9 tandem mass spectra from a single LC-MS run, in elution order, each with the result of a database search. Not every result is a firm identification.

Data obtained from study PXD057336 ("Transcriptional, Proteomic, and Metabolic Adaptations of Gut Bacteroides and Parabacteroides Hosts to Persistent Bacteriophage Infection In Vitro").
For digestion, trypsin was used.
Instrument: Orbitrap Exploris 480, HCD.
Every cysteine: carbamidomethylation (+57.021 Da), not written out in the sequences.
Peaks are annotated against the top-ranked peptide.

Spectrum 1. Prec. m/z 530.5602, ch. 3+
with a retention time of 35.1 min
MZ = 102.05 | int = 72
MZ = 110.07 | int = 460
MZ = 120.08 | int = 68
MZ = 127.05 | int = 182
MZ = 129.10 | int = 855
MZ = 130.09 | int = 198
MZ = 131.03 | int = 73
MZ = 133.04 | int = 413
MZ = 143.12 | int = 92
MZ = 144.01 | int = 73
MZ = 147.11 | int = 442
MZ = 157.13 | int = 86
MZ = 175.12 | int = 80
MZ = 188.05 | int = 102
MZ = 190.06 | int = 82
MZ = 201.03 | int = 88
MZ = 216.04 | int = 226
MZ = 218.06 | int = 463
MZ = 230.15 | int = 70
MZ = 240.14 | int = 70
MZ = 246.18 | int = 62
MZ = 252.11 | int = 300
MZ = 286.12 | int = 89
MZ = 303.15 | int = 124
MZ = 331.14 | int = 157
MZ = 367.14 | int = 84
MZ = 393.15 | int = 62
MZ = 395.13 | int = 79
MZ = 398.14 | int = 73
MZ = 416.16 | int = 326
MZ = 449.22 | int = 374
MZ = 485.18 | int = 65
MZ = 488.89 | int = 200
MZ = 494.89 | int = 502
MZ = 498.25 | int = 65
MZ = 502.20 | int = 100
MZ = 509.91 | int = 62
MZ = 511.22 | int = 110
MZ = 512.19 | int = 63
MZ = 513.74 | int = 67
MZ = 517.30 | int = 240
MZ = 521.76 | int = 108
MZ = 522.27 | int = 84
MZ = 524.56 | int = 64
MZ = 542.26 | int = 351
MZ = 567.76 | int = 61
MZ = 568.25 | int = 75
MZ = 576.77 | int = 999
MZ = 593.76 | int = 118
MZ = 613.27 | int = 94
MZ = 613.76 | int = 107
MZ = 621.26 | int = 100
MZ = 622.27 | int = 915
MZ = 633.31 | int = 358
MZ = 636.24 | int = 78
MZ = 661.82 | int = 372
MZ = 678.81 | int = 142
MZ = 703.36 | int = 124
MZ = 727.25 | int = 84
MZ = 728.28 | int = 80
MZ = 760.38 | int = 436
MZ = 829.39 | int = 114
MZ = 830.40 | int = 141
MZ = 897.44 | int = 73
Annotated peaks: none
Suggested sequence: not identified

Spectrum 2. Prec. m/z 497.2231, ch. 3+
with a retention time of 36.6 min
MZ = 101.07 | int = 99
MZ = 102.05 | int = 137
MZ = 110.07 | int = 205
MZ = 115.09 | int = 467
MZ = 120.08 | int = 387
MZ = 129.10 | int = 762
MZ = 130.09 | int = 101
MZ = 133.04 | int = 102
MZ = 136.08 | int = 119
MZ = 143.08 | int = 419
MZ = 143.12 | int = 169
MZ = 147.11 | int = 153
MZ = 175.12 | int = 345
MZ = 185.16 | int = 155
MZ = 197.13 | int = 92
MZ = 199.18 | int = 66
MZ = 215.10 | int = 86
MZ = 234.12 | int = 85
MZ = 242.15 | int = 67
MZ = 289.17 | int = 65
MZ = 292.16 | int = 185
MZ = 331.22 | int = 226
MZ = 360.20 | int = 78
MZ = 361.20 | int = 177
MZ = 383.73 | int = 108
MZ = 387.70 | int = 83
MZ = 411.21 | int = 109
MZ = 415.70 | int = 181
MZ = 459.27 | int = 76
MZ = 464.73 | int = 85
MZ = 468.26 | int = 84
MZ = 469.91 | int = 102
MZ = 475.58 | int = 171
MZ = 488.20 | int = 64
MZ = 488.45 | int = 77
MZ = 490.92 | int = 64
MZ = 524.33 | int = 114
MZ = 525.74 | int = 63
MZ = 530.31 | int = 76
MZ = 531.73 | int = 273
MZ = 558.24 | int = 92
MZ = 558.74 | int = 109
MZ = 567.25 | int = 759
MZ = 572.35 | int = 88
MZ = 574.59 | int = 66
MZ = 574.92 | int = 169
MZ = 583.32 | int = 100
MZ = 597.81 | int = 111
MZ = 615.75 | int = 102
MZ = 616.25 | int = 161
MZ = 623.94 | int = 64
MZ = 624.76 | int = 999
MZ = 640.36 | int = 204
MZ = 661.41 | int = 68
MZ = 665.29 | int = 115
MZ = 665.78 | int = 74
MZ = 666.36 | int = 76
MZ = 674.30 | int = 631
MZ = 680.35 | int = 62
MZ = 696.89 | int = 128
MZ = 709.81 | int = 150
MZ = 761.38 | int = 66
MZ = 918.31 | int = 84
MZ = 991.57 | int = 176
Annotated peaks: none
Suggested sequence: not identified

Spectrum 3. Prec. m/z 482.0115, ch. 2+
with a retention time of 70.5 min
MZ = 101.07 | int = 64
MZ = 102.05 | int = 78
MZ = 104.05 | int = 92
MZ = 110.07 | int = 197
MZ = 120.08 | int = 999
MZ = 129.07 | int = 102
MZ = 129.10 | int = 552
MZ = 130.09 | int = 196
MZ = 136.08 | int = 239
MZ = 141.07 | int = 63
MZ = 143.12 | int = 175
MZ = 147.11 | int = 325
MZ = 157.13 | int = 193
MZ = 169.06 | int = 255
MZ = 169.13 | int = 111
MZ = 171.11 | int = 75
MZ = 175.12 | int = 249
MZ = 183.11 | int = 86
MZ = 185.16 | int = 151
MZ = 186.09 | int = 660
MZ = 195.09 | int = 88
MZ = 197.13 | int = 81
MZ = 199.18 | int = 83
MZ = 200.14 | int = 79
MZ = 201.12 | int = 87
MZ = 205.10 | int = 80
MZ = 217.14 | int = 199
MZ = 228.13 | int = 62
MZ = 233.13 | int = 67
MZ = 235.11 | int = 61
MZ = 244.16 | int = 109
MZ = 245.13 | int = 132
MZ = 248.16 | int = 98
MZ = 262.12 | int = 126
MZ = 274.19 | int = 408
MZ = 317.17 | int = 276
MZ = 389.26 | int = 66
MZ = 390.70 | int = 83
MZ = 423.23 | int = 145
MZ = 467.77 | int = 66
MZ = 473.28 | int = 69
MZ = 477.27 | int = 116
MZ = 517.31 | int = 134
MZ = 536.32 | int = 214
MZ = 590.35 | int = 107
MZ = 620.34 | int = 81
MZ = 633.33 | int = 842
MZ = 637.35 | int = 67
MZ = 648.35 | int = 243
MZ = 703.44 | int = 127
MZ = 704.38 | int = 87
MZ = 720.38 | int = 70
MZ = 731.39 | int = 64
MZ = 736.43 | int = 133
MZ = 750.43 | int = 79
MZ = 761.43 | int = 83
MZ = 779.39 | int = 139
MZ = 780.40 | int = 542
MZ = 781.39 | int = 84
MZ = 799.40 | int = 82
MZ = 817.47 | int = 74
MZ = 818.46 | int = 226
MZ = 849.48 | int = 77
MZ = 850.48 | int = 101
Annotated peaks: none
Suggested sequence: unknown

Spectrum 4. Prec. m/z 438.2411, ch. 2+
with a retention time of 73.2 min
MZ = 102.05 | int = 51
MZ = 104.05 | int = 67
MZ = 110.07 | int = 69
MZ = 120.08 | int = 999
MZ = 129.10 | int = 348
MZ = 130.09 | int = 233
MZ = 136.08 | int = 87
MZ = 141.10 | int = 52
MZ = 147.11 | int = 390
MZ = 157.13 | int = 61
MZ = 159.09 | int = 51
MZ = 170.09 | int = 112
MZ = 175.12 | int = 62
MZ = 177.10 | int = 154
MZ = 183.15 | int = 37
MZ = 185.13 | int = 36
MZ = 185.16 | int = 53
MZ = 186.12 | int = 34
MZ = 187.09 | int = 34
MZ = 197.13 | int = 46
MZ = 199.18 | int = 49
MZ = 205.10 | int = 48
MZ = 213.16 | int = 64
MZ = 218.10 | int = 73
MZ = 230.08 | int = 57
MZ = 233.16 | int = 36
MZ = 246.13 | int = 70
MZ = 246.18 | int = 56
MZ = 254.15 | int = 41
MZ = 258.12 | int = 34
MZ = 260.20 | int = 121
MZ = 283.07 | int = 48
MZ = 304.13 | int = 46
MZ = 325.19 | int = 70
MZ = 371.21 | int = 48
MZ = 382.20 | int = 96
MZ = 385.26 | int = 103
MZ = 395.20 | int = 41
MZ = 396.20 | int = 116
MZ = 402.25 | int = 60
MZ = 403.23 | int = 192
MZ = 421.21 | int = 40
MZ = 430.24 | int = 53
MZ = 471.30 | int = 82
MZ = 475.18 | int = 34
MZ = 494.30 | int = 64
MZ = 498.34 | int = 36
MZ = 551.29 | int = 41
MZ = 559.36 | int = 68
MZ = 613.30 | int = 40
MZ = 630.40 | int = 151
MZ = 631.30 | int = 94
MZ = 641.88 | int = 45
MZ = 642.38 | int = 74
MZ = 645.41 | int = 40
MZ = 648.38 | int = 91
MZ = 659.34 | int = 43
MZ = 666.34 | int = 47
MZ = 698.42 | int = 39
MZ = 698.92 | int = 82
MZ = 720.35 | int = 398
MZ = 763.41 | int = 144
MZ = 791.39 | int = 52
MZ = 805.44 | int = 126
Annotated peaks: 147.11 = y(1) +K, 260.20 = y(2) +L, 559.36 = y(4) +WL, 630.40 = y(5) +A, 129.10 = y(1)-H2O, 130.09 = y(1)-NH3, 218.10 = a(2), 104.05 = immonium M, 159.09 = immonium W
Suggested sequence: NMAWLLK - 80%

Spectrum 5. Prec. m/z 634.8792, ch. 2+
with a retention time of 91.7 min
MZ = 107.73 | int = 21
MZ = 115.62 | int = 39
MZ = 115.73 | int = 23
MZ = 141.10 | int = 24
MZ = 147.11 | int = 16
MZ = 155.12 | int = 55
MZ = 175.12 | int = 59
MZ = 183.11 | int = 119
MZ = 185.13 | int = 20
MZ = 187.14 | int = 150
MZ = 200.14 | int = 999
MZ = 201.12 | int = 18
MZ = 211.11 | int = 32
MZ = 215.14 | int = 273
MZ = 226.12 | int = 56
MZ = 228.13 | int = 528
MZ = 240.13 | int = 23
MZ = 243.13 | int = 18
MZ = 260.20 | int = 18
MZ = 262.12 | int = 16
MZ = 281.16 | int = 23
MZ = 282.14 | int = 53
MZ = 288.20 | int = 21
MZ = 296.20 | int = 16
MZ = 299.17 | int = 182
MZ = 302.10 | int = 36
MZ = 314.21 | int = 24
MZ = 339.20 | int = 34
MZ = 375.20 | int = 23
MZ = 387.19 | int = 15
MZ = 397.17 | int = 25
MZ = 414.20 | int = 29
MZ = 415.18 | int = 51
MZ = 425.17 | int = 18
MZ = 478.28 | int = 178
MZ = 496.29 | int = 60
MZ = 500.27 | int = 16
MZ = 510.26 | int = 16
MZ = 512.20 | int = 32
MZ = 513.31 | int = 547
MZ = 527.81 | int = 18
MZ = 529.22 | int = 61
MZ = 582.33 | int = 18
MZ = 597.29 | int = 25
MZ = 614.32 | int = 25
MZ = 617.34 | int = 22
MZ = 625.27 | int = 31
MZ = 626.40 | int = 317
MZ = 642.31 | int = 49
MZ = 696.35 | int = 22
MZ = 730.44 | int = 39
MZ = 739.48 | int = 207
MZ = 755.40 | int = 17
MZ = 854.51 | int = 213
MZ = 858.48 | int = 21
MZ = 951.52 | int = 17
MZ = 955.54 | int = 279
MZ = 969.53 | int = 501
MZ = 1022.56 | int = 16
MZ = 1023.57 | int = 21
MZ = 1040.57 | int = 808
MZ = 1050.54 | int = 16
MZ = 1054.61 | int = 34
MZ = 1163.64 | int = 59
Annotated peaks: 147.11 = y(1) +K, 260.20 = y(2) +L, 617.34 = y(5) +IDE, 730.44 = y(6) +I, 858.48 = y(7) +Q, 955.54 = y(8) +P, 478.28 = y(8)²⁺, 1054.61 = y(9) +V, 527.81 = y(9)²⁺, 215.14 = b(2) +TL, 314.21 = b(3) +V, 296.20 = b(3)-H2O, 187.14 = a(2)
Suggested sequence: TLVPQIIDELK - 75%; or TLVPQVIEELK - 15%
Probable second peptide in the scan: NLADDILPQLR [z=2] - 175.12 = y(1), 228.13 = b(2), 288.20 = y(2), 299.17 = b(3), 414.20 = b(4), 513.31 = y(4), 529.22 = b(5), 626.40 = y(5), 642.31 = b(6), 739.48 = y(6), 854.51 = y(7), 969.53 = y(8), 1040.57 = y(9)

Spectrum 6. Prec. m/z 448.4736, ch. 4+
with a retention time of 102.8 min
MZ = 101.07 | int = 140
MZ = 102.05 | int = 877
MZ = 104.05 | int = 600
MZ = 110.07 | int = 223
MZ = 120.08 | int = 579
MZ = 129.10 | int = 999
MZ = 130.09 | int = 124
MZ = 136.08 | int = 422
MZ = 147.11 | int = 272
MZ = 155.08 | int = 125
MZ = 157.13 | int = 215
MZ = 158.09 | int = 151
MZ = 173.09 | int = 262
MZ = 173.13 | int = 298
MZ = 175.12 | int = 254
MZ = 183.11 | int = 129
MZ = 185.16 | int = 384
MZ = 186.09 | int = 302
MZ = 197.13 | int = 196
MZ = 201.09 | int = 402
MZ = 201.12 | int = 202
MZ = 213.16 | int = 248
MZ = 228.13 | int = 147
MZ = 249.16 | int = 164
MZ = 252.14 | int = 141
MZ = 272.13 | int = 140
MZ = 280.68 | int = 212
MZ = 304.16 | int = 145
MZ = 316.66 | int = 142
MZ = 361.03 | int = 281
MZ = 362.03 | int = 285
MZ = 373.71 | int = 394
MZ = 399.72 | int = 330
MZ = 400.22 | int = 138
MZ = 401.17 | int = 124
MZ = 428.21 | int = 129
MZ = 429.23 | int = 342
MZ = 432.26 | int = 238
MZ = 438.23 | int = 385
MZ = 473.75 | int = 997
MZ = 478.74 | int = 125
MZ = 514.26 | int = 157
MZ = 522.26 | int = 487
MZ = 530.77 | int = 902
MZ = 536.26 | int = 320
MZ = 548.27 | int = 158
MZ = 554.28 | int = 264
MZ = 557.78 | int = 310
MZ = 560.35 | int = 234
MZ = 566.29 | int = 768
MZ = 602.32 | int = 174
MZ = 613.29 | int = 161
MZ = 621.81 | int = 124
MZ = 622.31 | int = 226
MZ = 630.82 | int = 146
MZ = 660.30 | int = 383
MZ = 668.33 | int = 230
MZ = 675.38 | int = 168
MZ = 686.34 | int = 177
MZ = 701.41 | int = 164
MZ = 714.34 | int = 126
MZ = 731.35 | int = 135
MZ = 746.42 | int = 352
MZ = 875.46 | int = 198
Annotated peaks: 175.12 = y(1) +R, 304.16 = y(2) +E, 875.46 = y(8), 438.23 = y(8)²⁺, 548.27 = y(10)²⁺ +GY, 714.34 = y(14)²⁺, 158.09 = y(1)-NH3, 400.22 = y(3)-NH3, 429.23 = y(8)-H2O²⁺, 249.16 = a(2), 102.05 = immonium E, 120.08 = immonium F, 136.08 = immonium Y
Suggested sequence: IYSFGAGGYGTKDGIER - 65%; or TAFTQDHQISINGGSSK - 10%

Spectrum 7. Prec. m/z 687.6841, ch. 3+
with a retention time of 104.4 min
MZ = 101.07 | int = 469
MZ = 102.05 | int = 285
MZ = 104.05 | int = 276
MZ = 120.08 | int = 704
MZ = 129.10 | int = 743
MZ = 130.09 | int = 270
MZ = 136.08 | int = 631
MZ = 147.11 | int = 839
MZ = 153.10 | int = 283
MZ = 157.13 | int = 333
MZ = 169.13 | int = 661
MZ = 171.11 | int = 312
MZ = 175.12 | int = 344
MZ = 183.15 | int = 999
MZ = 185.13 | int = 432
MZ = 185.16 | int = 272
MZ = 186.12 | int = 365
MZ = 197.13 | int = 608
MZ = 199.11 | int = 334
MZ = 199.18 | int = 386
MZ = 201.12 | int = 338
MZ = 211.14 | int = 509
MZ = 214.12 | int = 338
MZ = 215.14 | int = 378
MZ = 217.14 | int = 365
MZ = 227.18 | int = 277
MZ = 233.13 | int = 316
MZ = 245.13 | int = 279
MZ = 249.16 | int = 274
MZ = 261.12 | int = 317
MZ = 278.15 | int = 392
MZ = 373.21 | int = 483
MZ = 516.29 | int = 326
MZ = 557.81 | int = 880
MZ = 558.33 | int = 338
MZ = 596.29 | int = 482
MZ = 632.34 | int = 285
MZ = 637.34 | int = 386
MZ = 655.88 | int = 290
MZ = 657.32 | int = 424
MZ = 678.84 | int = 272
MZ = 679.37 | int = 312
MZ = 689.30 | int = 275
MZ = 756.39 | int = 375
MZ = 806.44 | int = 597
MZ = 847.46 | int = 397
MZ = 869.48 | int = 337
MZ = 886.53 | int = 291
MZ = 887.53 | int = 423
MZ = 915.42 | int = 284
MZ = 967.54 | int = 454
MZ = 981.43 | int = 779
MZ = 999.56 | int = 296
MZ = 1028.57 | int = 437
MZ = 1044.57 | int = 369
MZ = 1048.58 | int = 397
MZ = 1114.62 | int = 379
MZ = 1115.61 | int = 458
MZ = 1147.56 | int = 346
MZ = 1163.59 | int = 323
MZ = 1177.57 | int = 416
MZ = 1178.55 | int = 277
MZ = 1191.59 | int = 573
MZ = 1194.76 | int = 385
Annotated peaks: none
Suggested sequence: unidentified

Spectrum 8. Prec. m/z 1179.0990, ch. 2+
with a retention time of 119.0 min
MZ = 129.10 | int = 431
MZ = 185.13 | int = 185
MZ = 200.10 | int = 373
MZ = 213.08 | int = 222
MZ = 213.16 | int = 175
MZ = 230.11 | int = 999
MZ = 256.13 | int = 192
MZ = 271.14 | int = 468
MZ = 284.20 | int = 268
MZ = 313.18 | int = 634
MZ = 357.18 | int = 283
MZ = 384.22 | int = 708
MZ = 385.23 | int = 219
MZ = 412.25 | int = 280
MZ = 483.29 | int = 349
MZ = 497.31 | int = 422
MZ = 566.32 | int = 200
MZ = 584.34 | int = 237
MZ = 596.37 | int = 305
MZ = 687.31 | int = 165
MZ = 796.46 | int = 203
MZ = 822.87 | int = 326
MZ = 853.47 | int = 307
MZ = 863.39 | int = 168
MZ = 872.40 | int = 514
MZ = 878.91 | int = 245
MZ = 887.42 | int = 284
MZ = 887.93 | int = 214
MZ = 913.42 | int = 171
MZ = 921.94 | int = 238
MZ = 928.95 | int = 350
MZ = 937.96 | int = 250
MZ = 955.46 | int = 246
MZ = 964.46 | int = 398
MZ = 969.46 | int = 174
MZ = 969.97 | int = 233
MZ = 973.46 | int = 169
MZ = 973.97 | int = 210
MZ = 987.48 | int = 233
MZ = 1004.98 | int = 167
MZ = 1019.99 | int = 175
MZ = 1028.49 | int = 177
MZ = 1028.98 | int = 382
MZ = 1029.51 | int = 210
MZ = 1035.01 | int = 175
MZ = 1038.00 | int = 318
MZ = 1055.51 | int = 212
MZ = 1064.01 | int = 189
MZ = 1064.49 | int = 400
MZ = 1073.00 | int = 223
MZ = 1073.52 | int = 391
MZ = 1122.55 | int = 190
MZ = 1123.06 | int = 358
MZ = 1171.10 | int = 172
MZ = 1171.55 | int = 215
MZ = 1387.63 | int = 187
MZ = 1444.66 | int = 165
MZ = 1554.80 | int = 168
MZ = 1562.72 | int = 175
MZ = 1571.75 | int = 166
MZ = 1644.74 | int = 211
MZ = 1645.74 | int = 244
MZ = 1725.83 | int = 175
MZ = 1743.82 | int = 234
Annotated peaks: none
Suggested sequence: no peptide assigned

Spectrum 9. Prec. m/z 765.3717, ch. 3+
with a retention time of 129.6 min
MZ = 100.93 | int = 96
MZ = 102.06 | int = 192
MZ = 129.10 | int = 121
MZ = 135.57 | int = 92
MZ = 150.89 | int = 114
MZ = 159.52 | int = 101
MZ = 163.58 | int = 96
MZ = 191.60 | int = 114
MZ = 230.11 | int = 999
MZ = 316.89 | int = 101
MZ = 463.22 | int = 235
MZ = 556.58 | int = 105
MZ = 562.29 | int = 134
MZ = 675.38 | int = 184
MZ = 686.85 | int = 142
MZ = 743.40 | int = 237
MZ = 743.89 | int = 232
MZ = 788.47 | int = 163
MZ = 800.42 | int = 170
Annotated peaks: none
Suggested sequence: none found